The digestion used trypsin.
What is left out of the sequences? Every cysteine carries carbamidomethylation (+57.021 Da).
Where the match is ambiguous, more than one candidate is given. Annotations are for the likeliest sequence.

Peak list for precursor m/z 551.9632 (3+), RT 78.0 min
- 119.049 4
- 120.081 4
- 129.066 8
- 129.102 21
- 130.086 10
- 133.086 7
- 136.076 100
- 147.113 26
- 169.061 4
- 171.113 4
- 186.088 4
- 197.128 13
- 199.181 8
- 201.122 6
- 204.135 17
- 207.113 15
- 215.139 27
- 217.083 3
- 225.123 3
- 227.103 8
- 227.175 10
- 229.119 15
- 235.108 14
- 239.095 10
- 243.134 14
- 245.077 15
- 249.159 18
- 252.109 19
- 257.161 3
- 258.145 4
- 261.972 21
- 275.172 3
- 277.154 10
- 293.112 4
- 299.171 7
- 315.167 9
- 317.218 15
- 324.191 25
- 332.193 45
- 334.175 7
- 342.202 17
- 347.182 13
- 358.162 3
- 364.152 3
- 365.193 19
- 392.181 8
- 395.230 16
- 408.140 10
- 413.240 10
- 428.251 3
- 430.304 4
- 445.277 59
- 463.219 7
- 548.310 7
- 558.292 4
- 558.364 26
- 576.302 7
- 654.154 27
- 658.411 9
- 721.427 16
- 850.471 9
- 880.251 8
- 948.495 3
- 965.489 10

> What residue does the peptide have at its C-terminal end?
Lysine, written K.

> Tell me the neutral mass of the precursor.
It is 1652.868 Da, since (m/z − 1.00728) × 3 gives that value.

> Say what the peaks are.
y1 +K = 147.11; y2 +Q = 275.17; y3 +G = 332.19; y4 +I = 445.28; y5 +I = 558.36; y6 +Y = 721.43; y7 +E = 850.47; y8 +D = 965.49; b2 +EI = 243.13; b3 +V = 342.20; b4 +A = 413.24; b5 +Y = 576.30; y1-H2O = 129.10; y1-NH3 = 130.09; y2-H2O = 257.16; y2-NH3 = 258.15; y3-NH3 = 315.17; y4-NH3 = 428.25; b2-H2O = 225.12; b3-H2O = 324.19; b4-H2O = 395.23; b5-H2O = 558.29; a2 = 215.14; a5 = 548.31; internal-VA = 171.11; internal-GQ = 186.09; internal-II-CO = 199.18; internal-LD-CO = 201.12; internal-AY-CO = 207.11; internal-DE-CO = 217.08; internal-II = 227.18; internal-LD = 229.12; internal-AY = 235.11; internal-DE = 245.08; internal-YL-CO = 249.16; internal-YL = 277.15; internal-EY = 293.11; internal-IGQ = 299.17; internal-VAY = 334.18; internal-LDE = 358.16; internal-YLD = 392.18; internal-DEY = 408.14; internal-AYLD = 463.22; imm. Y = 136.08

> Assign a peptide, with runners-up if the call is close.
{"EIVAYLDEYIIGQK": 0.99}

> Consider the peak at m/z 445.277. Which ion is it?
m/z 445.277 is due to y4, that is, the last 4 residues (IGQK), charge 1+.

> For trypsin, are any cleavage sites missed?
The peptide contains none.